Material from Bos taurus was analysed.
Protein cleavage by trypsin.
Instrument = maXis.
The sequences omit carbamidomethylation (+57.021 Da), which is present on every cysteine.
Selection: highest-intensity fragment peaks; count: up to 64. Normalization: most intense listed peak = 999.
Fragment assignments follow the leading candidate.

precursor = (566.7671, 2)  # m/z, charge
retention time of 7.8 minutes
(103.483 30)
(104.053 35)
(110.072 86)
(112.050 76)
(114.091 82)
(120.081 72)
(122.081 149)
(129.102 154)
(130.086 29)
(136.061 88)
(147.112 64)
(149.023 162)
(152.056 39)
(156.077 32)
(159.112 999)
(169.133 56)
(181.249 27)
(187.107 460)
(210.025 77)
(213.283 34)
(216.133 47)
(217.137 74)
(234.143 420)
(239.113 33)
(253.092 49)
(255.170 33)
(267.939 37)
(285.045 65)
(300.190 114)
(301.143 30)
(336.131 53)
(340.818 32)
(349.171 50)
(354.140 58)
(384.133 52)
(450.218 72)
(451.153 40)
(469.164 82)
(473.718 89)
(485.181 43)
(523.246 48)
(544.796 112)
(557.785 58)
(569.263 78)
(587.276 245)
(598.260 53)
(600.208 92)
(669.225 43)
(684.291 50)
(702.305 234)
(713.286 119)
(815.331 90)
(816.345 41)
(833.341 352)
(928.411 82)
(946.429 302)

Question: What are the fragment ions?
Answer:
147.11 y1
234.14 y2
349.17 y3
450.22 y4
587.28 y5
702.31 y6
833.34 y7
946.43 y8
473.72 y8++
523.25 y9++
187.11 b2
300.19 b3
129.10 y1-H2O
130.09 y1-NH3
216.13 y2-H2O
569.26 y5-H2O
684.29 y6-H2O
815.33 y7-H2O
928.41 y8-H2O
159.11 a2
239.11 int(HT)
253.09 int(DH)
336.13 int(DHT-H2O)
354.14 int(DHT)
384.13 int(MDH)
469.16 int(DHTD)
485.18 int(MDHT)
104.05 imm M
110.07 imm H

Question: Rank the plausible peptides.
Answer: SVIMDHTDSK
Match probability: 0.99